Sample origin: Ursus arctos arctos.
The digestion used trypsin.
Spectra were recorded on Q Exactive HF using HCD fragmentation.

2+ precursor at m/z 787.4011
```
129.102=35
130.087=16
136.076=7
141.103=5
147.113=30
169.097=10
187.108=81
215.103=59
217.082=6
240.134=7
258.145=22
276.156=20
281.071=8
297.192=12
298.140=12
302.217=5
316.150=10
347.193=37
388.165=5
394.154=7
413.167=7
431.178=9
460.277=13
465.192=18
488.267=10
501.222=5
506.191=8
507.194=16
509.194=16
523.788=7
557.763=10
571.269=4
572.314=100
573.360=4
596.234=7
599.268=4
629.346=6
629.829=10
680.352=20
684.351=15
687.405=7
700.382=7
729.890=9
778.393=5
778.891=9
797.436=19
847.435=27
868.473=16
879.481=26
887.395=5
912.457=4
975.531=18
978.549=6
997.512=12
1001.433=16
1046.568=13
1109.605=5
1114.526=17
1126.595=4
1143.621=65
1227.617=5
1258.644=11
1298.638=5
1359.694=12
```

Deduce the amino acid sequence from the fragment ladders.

Precursor: m/z 787.4011; charge: 2+; neutral mass: 1572.788 Da.

Here is the y series, read from the C-terminus and starting from water plus a proton (19.018):
y1 147.113: +128.095 = K
y2 276.156: +129.043 = E
y3 347.193: +71.037 = A
y4 460.277: +113.084 = L/I
y5 573.360: +113.083 = L/I
y6 687.405: +114.045 = N
y7 847.435: +160.030 = C(+57.02)
y8 975.531: +128.096 = K
y9 1046.568: +71.037 = A
y10 1143.621: +97.053 = P
y11 1258.644: +115.023 = D
y12 1359.694: +101.050 = T
Gap between the last y ion and the whole peptide (MH+): 214.10 = possibly D + V

b series, read from the N-terminus, starting from a proton (1.007):
b2 215.103: +214.096 = possibly D + V
b3 316.150: +101.047 = T
b4 431.178: +115.028 = D
b6 599.268: +168.090 = possibly A + P
b8 887.395: +288.127 = possibly C(+57.02) + K
b9 1001.433: +114.038 = N
b10 1114.526: +113.093 = L/I
b12 1298.638: +184.112 = possibly A + L/I
Interval from the last b ion to the full peptide (MH+ less H2O): 257.15 = possibly E + K, or R + T

Together the steps give <gap 214.096>TDPAKC[Carbamidomethyl]NLLAEK, with each open stretch written as its mass. Any L could be I.

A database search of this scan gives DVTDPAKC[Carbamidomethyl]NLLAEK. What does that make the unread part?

214.096 = DV (calculated 214.095)
Calculated mass 1572.782 Da; observed 1572.788 Da.

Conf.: 99%
Identified fragments:
  129.10 y1-H2O
  130.09 y1-NH3
  141.10 internal PA-CO
  147.11 y1
  169.10 internal PA
  187.11 a2
  215.10 b2
  217.08 internal TD
  258.15 y2-H2O
  276.16 y2
  297.19 internal PAK
  298.14 b3-H2O
  316.15 b3
  347.19 y3
  388.17 internal C[Carbamidomethyl]NL
  413.17 b4-H2O
  431.18 b4
  460.28 y4
  488.27 y8 2+
  501.22 b9 2+
  523.79 y9 2+
  557.76 b10 2+
  571.27 a6
  572.31 y10 2+
  573.36 y5
  599.27 b6
  629.83 y11 2+
  680.35 y12 2+
  684.35 internal PAKC[Carbamidomethyl]NL
  687.41 y6
  729.89 y13 2+
  778.39 precursor-H2O 2+
  778.89 precursor-NH3 2+
  847.44 y7
  887.40 b8
  975.53 y8
  1001.43 b9
  1046.57 y9
  1114.53 b10
  1126.60 y10-NH3
  1143.62 y10
  1258.64 y11
  1298.64 b12
  1359.69 y12